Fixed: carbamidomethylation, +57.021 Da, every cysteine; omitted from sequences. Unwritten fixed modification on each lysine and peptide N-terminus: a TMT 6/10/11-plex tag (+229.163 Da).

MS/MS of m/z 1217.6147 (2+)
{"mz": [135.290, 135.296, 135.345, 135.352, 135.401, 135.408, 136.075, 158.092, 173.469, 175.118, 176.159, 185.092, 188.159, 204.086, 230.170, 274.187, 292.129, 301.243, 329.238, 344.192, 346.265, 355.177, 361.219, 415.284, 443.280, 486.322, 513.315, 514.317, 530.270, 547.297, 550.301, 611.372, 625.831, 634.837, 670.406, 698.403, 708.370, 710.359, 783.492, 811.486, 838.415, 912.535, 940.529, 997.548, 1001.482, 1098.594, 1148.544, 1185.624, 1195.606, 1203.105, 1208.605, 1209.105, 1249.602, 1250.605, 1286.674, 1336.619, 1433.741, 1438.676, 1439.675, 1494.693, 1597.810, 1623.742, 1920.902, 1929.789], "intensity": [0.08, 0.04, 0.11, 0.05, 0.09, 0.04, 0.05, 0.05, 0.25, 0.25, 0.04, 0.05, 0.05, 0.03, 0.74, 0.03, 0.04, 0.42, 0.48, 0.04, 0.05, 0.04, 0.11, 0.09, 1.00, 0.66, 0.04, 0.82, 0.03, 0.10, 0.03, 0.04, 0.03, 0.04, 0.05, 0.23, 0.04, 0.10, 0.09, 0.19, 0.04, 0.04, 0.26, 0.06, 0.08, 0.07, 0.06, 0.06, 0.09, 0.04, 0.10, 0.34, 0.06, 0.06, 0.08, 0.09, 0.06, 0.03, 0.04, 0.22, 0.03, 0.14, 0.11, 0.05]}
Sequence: VNAPSIEGTSTFYQYWSVR
Probability correct: 99%
Theoretical neutral mass: 2433.2168 Da
Matched intensity: 85%
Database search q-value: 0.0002
Precursor neutral mass: 2433.215 Da
Order not fixed by the main ion series: none
Peaks accounted for:
- imm. Y, 136.075
- y1-NH3+, 158.092
- y1+, 175.118
- int. PS, 185.092
- cleaved tag, 230.170
- y2+, 274.187
- int. YQ, 292.129
- a1+, 301.243
- b1+, 329.238
- y3-NH3+, 344.192
- y3+, 361.219
- a2+, 415.284
- b2+, 443.280
- a3+, 486.322
- b3+, 514.317
- y4-NH3+, 530.270
- y4+, 547.297
- b4+, 611.372
- a5+, 670.406
- b5+, 698.403
- y5+, 710.359
- a6+, 783.492
- b6+, 811.486
- y6+, 838.415
- a7+, 912.535
- b7+, 940.529
- b8+, 997.548
- y7+, 1001.482
- b9+, 1098.594
- y8+, 1148.544
- b10+, 1185.624
- parent-H2O++, 1208.605
- parent-NH3++, 1209.105
- y9+, 1249.602
- y9+ M+1, 1250.605
- b11+, 1286.674
- y10+, 1336.619
- b12+, 1433.741
- y12+, 1494.693
- y13+, 1623.742
- y16+, 1920.902

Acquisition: Organism(s): Thermochaetoides thermophila. Experimental condition: strain: CGMCC 3.17990; material: mycelium; medium: CCM medium; time: 3 days growth; temperature: 30, 50 and 55 °C mixed in one TMT set; fraction: 3. The digestion used trypsin. Precursors were fragmented using HCD; instrument: Q Exactive Plus.